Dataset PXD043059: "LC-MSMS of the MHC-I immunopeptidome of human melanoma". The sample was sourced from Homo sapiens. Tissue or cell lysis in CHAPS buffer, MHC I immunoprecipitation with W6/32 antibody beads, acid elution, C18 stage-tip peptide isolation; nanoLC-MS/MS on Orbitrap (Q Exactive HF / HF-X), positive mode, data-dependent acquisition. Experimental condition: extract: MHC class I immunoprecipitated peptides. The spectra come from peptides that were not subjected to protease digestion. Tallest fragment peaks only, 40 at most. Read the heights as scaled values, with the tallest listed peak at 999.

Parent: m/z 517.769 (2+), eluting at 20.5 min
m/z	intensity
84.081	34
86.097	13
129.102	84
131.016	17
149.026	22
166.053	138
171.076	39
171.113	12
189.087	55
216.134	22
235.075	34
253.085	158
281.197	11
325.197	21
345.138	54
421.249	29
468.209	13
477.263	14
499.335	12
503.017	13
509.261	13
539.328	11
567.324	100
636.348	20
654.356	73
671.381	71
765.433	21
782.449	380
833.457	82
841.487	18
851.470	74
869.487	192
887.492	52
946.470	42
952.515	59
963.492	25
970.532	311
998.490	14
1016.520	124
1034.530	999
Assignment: APRIESKSM(ox) - very high, 99%
Elemental formula: C42H75N13O15S | Bonds covered: 6 of 8 | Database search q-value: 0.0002 | Protein: Sorting nexin-2 (SNX2, O60749)
Fragment ions:
imm. K-NH3 84.081
imm. L/I 86.097
y1 166.053
y2-CH4SO 189.087
y2-H2O 235.075
y2 253.085
b3 325.197
y4 468.209
parent-NH3++ 509.261
a5 539.328
b5 567.324
b6-H2O 636.348
b6 654.356
b7-NH3 765.433
b7 782.449
a8 841.487
b8-H2O 851.470
b8 869.487
y8-NH3 946.470
y8 963.492
parent 1034.530